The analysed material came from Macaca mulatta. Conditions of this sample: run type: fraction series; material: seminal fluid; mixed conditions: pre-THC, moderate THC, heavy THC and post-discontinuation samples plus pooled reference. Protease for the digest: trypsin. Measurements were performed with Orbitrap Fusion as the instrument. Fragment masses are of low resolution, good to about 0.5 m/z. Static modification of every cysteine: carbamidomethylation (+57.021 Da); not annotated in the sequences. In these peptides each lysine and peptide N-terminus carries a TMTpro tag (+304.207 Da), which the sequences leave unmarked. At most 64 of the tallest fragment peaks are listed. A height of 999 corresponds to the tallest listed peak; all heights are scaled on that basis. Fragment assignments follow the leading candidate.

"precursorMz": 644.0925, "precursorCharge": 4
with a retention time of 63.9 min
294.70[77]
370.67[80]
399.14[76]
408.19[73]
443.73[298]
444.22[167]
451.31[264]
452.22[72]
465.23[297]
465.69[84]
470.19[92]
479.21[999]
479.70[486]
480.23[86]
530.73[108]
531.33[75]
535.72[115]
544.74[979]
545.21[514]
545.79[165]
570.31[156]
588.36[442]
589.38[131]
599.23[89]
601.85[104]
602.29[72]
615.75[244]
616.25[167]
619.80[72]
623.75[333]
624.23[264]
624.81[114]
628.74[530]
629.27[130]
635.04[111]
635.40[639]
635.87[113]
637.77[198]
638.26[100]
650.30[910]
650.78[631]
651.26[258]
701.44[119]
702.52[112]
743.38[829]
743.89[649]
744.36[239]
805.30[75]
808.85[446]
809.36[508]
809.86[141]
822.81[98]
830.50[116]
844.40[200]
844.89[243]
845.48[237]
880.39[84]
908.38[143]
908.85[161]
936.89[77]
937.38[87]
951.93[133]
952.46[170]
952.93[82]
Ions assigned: 451.31 = y(1); 588.36 = y(2); 294.70 = y(2)^2+; 701.44 = y(3); 830.50 = y(4); 601.85 = y(8)^2+; 650.30 = y(9)^2+; 743.38 = y(10)^2+; 809.36 = y(11)^2+; 844.40 = y(12)^2+; 908.85 = y(14)^2+; 952.46 = y(15)^2+; 635.40 = y(15)^3+; 570.31 = b(3); 408.19 = b(6)^2+; 443.73 = b(7)^2+; 479.21 = b(8)^2+; 544.74 = b(9)^2+; 637.77 = b(10)^2+; 822.81 = b(14)^2+; 936.89 = b(16)^2+; 452.22 = y(1) 13C; 589.38 = y(2) 13C
Top candidate: AGHTSGAAMWPGTDVEIHK (near certain, 99%)
Theoretical neutral mass: 2572.3353 Da
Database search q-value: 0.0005
Protein: Ectonucleotide pyrophosphatase/phosphodiesterase family member 5 (ENPP5, G7MPH5)
Residues: 130-148
Species: Macaca mulatta
Measured neutral mass: 2572.341 Da
Order not shown by the fragments: A1-H3, G12-D14